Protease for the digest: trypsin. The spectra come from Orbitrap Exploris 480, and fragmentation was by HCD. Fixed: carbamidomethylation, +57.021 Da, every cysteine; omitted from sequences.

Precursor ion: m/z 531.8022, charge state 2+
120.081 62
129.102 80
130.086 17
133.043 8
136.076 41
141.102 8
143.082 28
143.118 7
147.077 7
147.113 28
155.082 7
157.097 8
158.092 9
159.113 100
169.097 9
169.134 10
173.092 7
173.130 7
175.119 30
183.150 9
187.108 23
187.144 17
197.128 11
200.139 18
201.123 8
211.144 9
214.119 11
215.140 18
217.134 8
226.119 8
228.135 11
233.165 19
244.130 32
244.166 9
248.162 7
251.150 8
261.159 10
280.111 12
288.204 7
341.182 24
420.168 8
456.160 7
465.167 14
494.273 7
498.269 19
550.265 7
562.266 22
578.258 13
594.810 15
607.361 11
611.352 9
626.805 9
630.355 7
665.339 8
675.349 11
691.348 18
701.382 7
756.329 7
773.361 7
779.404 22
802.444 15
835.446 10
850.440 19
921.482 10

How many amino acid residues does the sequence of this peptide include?
The peptide is 11 residues long.

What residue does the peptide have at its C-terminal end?
K = lysine.

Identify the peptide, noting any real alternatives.
#1 FLTALQGAGGK	0.99

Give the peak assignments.
147.113 y1, 630.355 y7, 261.159 b2, 802.444 b8, 129.102 y1-H2O, 130.086 y1-NH3, 187.108 y2-NH3, 244.130 y3-NH3, 233.165 a2, 120.081 immonium F

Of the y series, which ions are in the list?
y1 and y7.

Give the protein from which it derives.
tryptophan--tRNA ligase (WRS1, A0ABP0CZJ3, Sporothrix eucalyptigena), residues 290 to 300; it is shared, with other genes numbering 1.

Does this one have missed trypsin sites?
No site was missed.